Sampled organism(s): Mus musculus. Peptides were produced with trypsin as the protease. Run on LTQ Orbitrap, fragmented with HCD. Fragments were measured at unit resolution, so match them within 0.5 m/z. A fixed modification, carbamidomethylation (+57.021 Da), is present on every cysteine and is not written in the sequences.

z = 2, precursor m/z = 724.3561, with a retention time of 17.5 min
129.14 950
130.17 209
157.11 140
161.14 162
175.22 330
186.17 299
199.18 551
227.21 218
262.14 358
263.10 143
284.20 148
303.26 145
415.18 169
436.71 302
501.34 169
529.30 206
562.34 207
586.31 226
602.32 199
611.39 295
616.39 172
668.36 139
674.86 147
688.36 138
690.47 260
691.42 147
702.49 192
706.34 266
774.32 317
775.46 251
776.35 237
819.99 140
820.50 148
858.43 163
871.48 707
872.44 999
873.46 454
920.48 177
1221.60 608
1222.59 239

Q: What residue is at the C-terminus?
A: R (arginine).

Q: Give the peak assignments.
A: y1+ = 175.22; y2+ = 303.26; y5+ = 562.34; y6+ = 690.47; y8+ = 920.48; y11+ = 1221.60; y11++ = 611.39; b2+ = 227.21; b3+ = 284.20; y1-H2O+ = 157.11; y11-H2O++ = 602.32; a2+ = 199.18; a8+ = 858.43; y6+ 13C = 691.42; y11+ 13C = 1222.59

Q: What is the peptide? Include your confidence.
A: LLGDEDDQSTAKR
Conf.: 99%